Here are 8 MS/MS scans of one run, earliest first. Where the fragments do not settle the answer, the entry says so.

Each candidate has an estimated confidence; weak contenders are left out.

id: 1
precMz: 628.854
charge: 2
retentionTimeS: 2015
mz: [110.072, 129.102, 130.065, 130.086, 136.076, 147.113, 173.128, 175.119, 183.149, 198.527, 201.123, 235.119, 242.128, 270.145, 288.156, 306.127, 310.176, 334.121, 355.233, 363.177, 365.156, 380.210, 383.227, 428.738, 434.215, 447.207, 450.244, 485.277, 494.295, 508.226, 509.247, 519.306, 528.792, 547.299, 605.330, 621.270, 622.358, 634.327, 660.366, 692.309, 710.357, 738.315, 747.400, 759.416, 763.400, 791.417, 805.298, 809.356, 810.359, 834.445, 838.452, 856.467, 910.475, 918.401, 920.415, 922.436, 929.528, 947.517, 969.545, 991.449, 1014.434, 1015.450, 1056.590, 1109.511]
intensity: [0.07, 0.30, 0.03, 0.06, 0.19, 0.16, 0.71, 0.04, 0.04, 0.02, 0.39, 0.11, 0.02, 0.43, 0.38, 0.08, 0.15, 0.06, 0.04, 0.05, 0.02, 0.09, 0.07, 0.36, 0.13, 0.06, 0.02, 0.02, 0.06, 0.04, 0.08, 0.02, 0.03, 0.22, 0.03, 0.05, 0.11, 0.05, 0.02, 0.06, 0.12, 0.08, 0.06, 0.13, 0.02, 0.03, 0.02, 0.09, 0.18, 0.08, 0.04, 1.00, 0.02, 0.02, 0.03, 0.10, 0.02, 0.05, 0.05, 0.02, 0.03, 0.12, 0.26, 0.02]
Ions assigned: 147.11 [y1] | 310.18 [y2] | 494.30 [y4] | 622.36 [y5] | 759.42 [y6] | 380.21 [y6^2+] | 856.47 [y7] | 428.74 [y7^2+] | 969.55 [y8] | 485.28 [y8^2+] | 1056.59 [y9] | 528.79 [y9^2+] | 201.12 [b2] | 288.16 [b3] | 763.40 [b7] | 834.45 [b8] | 947.52 [b9] | 129.10 [y1-18] | 130.09 [y1-17] | 605.33 [y5-17] | 270.15 [b3-18] | 383.23 [b4-18] | 929.53 [b9-18] | 173.13 [a2] | 235.12 [int(PH)] | 363.18 [int(PHQ)] | 434.22 [int(PHQA)] | 450.24 [int(HQAI)] | 547.30 [int(PHQAI)] | 710.36 [int(PHQAIY)] | 110.07 [imm H] | 136.08 [imm Y]
Match: SLSLPHQAIYK (prob. 99%)
Chemical formula: C58H93N15O16
Calculated monoisotopic mass: 1255.6925 Da
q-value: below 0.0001
Source protein: ATP synthase subunit delta, mitochondrial (SMACR_12083, A0A8S8ZKS3)
Observed mass: 1255.693 Da

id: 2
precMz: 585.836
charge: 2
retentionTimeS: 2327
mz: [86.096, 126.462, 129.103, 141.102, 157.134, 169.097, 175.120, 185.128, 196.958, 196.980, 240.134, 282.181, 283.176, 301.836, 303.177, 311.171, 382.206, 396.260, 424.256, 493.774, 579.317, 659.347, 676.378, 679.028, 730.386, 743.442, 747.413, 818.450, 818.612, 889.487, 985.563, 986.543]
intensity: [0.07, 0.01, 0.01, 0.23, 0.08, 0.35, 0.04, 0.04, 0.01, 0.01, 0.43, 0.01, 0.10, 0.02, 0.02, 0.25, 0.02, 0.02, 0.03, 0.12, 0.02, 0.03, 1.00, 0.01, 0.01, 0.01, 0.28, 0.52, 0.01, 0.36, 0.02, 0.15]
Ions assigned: 175.12 [y1] | 303.18 [y2] | 676.38 [y5] | 747.41 [y6] | 818.45 [y7] | 889.49 [y8] | 986.54 [y9] | 493.77 [y9^2+] | 185.13 [b2] | 282.18 [b3] | 424.26 [b5] | 659.35 [y5-17] | 730.39 [y6-17] | 157.13 [a2] | 396.26 [a5] | 141.10 [int(AP-28)] | 169.10 [int(AP)] | 240.13 [int(APA)] | 311.17 [int(APAA)] | 86.10 [imm L/I]
Match: LAPAAAPYLQR (prob. 99%)
Chemical formula: C54H87N15O14
Calculated monoisotopic mass: 1169.6557 Da
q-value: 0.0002
Source protein: TNT domain-containing protein (SMACR_01206, A0A8S8ZUK3)
Observed mass: 1169.657 Da

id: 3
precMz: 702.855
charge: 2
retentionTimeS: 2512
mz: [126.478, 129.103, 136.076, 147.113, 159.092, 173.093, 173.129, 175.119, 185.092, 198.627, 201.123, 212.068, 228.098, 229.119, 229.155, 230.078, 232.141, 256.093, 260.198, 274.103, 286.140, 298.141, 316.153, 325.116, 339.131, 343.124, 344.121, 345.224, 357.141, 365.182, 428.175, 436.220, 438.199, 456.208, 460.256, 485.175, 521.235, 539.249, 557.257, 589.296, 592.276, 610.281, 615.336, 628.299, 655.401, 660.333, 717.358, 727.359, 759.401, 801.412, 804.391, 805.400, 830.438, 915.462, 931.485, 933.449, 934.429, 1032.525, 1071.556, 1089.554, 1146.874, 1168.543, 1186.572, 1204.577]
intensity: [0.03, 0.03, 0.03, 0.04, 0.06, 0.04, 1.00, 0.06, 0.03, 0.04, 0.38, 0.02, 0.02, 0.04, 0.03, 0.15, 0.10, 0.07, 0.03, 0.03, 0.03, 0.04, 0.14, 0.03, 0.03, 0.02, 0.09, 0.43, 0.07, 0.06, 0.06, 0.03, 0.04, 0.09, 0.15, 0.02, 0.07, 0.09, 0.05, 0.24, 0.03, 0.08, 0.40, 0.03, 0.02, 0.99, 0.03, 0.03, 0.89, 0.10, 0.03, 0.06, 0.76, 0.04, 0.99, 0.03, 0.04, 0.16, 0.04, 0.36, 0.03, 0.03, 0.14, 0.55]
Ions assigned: 175.12 [y1] | 232.14 [y2] | 345.22 [y3] | 460.26 [y4] | 589.30 [y5] | 660.33 [y6] | 759.40 [y7] | 830.44 [y8] | 931.49 [y9] | 1032.53 [y10] | 1089.55 [y11] | 1204.58 [y12] | 201.12 [b2] | 316.15 [b3] | 1186.57 [y12-18] | 298.14 [b3-18] | 456.21 [b5-18] | 557.26 [b6-18] | 628.30 [b7-18] | 727.36 [b8-18] | 173.13 [a2] | 173.09 [int(TA)] | 229.12 [int(LD)] | 256.09 [int(DGT-18)] | 274.10 [int(DGT)] | 286.14 [int(LDG)]
Match: SLDGTTAVAEDIGR (prob. 99%)
Chemical formula: C57H97N17O24
Calculated monoisotopic mass: 1403.6892 Da
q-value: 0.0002
Source protein: mitochondrial processing peptidase (SMACR_05811, A0A8S8ZMY7)
Observed mass: 1403.695 Da

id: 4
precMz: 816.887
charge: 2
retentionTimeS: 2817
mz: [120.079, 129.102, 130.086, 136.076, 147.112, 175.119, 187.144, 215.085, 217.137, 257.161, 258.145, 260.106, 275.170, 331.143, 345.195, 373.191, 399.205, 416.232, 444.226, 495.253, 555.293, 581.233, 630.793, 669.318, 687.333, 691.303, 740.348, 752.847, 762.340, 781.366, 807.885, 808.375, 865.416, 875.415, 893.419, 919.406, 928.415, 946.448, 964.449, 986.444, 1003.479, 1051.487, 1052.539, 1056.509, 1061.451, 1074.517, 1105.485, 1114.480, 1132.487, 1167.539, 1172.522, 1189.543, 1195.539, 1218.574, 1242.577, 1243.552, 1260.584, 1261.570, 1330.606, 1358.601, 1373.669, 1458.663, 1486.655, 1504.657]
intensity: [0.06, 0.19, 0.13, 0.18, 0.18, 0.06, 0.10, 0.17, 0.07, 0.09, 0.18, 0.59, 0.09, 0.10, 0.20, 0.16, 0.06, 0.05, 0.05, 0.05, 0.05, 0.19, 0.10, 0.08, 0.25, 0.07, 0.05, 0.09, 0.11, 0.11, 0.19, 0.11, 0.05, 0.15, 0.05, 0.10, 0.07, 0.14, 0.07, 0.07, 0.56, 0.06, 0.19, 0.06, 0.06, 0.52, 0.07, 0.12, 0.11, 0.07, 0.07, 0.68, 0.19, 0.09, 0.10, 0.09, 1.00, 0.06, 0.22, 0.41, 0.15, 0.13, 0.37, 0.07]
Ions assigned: 147.11 [y1] | 275.17 [y2] | 495.25 [y4] | 669.32 [y6] | 740.35 [y7] | 1052.54 [y11] | 1189.54 [y12] | 1260.58 [y13] | 630.79 [y13^2+] | 1373.67 [y14] | 687.33 [y14^2+] | 752.85 [y15^2+] | 781.37 [y16^2+] | 260.11 [b3] | 373.19 [b4] | 444.23 [b5] | 581.23 [b6] | 893.42 [b10] | 964.45 [b11] | 1051.49 [b12] | 1195.54 [b14] | 1358.60 [b15] | 1486.66 [b16] | 129.10 [y1-18] | 130.09 [y1-17] | 257.16 [y2-18] | 258.15 [y2-17] | 1172.52 [y12-17] | 1242.58 [y13-18] | 1243.55 [y13-17] | 875.42 [b10-18] | 946.45 [b11-18] | 345.20 [a4] | 416.23 [a5] | 865.42 [a10] | 1167.54 [a14] | 1330.61 [a15] | 1458.66 [a16] | 807.89 [precursor-18^2+] | 808.38 [precursor-17^2+] | 136.08 [imm Y]
Match: AGMIADAGALASSGYQK and a sodium ion in place of a proton (+21.982 Da), position not fixed by the fragments (prob. 90%)
Source protein: Aminopeptidase (SMACR_00380, A0A8S8ZP02)
Observed mass: 1631.759 Da

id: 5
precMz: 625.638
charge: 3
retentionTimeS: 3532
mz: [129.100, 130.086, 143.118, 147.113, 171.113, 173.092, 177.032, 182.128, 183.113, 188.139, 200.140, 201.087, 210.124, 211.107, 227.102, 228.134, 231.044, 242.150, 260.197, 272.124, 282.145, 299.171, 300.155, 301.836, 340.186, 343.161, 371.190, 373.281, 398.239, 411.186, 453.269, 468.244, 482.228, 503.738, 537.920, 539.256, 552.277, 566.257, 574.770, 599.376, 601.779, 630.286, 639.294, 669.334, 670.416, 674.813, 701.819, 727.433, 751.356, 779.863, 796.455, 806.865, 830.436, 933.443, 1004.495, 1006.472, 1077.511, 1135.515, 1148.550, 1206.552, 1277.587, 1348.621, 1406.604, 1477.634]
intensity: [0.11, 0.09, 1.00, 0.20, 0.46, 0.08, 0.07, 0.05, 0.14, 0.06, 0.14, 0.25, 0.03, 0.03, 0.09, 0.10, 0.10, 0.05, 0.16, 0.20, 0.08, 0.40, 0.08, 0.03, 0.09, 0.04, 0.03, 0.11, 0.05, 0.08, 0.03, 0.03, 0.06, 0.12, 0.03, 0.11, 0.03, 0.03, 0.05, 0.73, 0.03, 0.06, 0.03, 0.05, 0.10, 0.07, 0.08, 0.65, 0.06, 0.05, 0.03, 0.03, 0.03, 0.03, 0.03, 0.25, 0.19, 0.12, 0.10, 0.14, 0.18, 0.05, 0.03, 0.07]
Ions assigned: 147.11 [y1] | 260.20 [y2] | 373.28 [y3] | 599.38 [y5] | 670.42 [y6] | 727.43 [y7] | 1135.52 [y8] | 1206.55 [y9] | 1277.59 [y10] | 639.29 [y10^2+] | 171.11 [b2] | 299.17 [b3] | 398.24 [b4] | 130.09 [y1-17] | 630.29 [y10-18^2+] | 779.86 [y13-18^2+] | 282.15 [b3-17] | 143.12 [a2] | 173.09 [int(AE-28)] | 200.14 [int(QV-28)] | 201.09 [int(AE)] | 227.10 [int(PE)] | 228.13 [int(QV)] | 242.15 [int(LQ)] | 272.12 [int(AEA)] | 300.16 [int(VAE)] | 340.19 [int(PEL)] | 343.16 [int(AEAA)] | 371.19 [int(VAEA)] | 453.27 [int(PELL)]
Match: GLQVAEAAC[Glutathione]GAPELLK (prob. 90%)
Chemical formula: C78H131N21O28S2
Calculated monoisotopic mass: 1873.8914 Da
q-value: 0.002
Source protein: methylmalonate-semialdehyde dehydrogenase (CoA acylating) (SMACR_04851, A0A8S8ZY10)
Observed mass: 1873.892 Da

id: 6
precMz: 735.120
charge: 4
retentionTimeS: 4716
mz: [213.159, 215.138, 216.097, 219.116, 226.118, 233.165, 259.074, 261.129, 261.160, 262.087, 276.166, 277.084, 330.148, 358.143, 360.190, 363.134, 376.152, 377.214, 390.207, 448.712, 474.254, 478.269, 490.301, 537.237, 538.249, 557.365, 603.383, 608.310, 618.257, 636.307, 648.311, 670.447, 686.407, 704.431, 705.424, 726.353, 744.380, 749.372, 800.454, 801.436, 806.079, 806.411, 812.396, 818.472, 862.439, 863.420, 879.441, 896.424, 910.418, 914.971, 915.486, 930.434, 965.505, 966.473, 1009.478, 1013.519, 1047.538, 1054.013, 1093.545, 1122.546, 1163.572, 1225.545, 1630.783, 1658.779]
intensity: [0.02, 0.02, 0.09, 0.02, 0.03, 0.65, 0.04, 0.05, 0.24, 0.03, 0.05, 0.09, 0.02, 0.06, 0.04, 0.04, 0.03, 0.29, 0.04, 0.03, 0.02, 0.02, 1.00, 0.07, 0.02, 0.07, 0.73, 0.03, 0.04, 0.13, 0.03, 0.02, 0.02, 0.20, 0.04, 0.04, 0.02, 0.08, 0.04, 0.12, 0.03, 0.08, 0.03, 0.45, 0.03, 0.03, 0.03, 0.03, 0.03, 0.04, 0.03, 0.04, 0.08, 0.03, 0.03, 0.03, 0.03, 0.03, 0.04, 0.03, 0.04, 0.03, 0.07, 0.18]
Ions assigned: 276.17 [y2] | 377.21 [y3] | 490.30 [y4] | 603.38 [y5] | 704.43 [y6] | 818.47 [y7] | 1013.52 [y20^2+] | 261.16 [b2] | 390.21 [b3] | 537.24 [b4] | 636.31 [b5] | 360.19 [y3-17] | 800.45 [y7-18] | 233.17 [a2] | 608.31 [a5] | 213.16 [int(VL)] | 215.14 [int(LT)] | 216.10 [int(NT)] | 226.12 [int(GPA)] | 259.07 [int(EM[Oxidation]-18)] | 277.08 [int(EM[Oxidation])] | 358.14 [int(EM[Oxidation]V-18)] | 376.15 [int(EM[Oxidation]V)]
Match: FLEM[Oxidation]VLM[Dioxidation]LTADHGPAVSGAMNTIITTR (prob. 65%); FLEMVLM[Dioxidation]LTADHGPAVSGAM[Oxidation]NTIITTR (prob. 20%); FLEM[Dioxidation]VLMLTADHGPAVSGAM[Oxidation]NTIITTR (prob. 5%)
Source protein: ATP citrate synthase (acl1, A0A8S8ZNB4)
Observed mass: 2936.451 Da

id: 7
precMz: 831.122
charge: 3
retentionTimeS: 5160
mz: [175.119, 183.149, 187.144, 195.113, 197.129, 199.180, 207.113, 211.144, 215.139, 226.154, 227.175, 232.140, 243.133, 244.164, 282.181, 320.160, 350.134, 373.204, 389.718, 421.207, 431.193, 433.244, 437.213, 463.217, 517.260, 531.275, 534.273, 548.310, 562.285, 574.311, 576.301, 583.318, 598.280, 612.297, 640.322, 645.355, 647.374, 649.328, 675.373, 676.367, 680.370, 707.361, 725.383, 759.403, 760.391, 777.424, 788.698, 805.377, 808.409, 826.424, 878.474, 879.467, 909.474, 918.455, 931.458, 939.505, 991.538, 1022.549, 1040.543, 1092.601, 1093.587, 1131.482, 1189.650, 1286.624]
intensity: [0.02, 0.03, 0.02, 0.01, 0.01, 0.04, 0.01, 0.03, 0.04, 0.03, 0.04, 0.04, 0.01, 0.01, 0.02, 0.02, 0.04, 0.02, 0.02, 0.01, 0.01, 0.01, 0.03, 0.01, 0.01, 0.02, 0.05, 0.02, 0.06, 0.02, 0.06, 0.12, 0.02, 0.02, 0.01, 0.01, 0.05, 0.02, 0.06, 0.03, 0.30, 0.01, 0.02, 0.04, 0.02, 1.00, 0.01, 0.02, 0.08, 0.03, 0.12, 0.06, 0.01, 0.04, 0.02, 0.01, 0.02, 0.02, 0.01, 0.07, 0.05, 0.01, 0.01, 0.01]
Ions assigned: 244.16 [y2] | 583.32 [y6] | 680.37 [y7] | 777.42 [y8] | 878.47 [y9] | 991.54 [y10] | 1092.60 [y11] | 1189.65 [y24^2+] | 227.18 [b2] | 576.30 [b5] | 675.37 [b6] | 226.15 [y2-18] | 760.39 [y8-17] | 759.40 [y16-18^2+] | 199.18 [a2] | 548.31 [a5] | 647.37 [a6] | 183.15 [int(PI-28)] | 187.14 [int(IT-28)] | 195.11 [int(PP)] | 197.13 [int(VP)] | 211.14 [int(PI)] | 215.14 [int(IT)] | 243.13 [int(LE)] | 282.18 [int(PIA)] | 320.16 [int(GYV)] | 350.13 [int(EGY)] | 437.21 [int(PPGGQ)] | 463.22 [int(LEGY)]
Match: LLEGYVPIATGN[Deamidated]GITLTPPPGGQPK (prob. 85%)
Chemical formula: C114H183N27O35
Calculated monoisotopic mass: 2490.3370 Da
Source protein: COP9 signalosome complex subunit 12 (SMACR_04778, A0A8S9A7M4)
Observed mass: 2490.344 Da

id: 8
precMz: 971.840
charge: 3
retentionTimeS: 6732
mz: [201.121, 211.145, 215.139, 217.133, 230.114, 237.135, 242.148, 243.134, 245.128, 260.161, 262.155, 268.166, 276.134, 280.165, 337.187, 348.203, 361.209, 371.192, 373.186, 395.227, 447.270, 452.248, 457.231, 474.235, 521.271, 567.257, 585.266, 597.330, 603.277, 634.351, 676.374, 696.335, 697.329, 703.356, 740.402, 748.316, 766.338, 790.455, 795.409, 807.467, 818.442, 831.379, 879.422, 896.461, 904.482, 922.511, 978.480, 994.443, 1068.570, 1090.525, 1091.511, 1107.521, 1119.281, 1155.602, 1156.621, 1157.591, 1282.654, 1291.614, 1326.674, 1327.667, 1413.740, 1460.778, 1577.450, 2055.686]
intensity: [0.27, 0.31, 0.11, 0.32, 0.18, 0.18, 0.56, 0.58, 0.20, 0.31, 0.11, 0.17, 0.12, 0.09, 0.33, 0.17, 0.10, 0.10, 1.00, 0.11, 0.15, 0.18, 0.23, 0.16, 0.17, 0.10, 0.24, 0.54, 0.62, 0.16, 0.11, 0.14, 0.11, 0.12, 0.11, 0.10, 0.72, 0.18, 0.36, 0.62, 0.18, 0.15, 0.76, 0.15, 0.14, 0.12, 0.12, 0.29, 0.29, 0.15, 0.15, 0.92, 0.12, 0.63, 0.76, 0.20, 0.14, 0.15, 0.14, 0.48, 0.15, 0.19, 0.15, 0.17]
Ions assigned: 260.16 [y2] | 361.21 [y3] | 597.33 [y5] | 807.47 [y7] | 1068.57 [y9] | 1155.60 [y10] | 831.38 [b7] | 994.44 [b8] | 1107.52 [b9] | 1291.61 [b11] | 1327.67 [b24^2+] | 242.15 [y2-18] | 243.13 [y2-17] | 395.23 [y7-18^2+] | 904.48 [y8-17] | 452.25 [y8-18^2+] | 201.12 [a2] | 373.19 [int(PFQ)] | 447.27 [int(PLHV)] | 676.37 [int(PLHVTQ)] | 766.34 [int(PFQTEY)]
Match: VEPFQTEYLPSPLGSISFNPLHVTQL (prob. 90%)
Chemical formula: C136H205N31O40
Calculated monoisotopic mass: 2912.4960 Da
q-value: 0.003
Source protein: Nucleoporin NUP37 (SMACR_12120, A0A8S8ZJ34)
Observed mass: 2912.498 Da

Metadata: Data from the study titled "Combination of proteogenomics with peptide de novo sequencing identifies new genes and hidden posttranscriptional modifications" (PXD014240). Sample: Sordaria macrospora. Sample conditions: strain: R19027 (wild type); genotype: wild type; genome: PRJNA391581; material: mycelium; time: 7 days; medium: BMM liquid medium; method: trypsin digestion, pH 8. For digestion, trypsin was used.